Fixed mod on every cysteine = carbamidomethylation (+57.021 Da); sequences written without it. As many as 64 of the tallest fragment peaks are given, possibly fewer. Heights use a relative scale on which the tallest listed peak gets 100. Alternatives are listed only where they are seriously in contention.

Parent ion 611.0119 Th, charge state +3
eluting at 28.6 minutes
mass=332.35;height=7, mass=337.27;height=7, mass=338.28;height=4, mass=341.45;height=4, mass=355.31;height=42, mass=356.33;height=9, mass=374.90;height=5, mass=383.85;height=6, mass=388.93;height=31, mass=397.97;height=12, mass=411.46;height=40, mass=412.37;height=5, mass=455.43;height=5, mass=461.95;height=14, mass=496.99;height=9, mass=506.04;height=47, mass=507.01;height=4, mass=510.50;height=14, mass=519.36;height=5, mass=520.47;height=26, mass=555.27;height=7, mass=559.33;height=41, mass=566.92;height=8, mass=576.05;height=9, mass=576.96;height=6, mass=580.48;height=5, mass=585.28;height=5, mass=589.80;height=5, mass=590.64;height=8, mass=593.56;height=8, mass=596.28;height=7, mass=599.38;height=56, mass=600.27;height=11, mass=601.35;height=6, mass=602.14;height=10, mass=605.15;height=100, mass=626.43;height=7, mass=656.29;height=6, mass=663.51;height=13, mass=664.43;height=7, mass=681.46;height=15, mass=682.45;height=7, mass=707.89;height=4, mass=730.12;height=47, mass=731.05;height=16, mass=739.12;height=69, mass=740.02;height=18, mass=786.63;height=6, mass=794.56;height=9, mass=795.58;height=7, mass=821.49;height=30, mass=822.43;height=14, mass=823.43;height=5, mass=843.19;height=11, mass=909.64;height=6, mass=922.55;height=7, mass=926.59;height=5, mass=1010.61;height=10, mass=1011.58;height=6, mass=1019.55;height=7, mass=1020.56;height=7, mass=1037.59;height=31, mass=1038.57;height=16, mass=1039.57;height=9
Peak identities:
* 821.49 = y7
* 411.46 = y7++
* 922.55 = y8 +T
* 461.95 = y8++
* 1037.59 = y9 +D
* 519.36 = y9++
* 576.05 = y10++ +I
* 626.43 = y11++ +T
* 739.12 = y13++ +PQ
* 355.31 = b3 +KLI
* 580.48 = b5 +PQ
* 681.46 = b6 +T
* 794.56 = b7 +I
* 397.97 = b7++
* 909.64 = b8 +D
* 455.43 = b8++
* 1010.61 = b9 +T
* 506.04 = b9++
* 1019.55 = y9-H2O
* 510.50 = y9-H2O++
* 337.27 = b3-H2O
* 663.51 = b6-H2O
* 496.99 = b9-H2O++
* 843.19 = b15++ or y15-H2O++
* 605.15 = precursor-H2O+++
* 356.33 = b3 M+1
* 682.45 = b6 M+1
* 822.43 = y7 M+1
* 1011.58 = b9 M+1
* 1038.57 = y9 M+1
Assignment: KLIPQTIDTPDYSVLK
Conf.: 50%
Next best: KLIPQTLDTPDYSVLK (50%)
These differ only by I and L, which have the same mass.
Precursor neutral mass: 1830.014 Da

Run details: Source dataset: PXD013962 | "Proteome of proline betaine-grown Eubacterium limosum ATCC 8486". The sample derives from Eubacterium limosum. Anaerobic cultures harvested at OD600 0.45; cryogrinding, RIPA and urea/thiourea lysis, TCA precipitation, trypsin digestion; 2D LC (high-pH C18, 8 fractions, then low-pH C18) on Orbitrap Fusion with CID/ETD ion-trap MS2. Conditions of this sample: strain: ATCC 8486; material: cells; medium: defined medium with 50 mM proline betaine; treatment: growth substrate proline betaine. Protease: trypsin. Spectra from Orbitrap Fusion. MS2 resolution: low (0.5 m/z tolerance).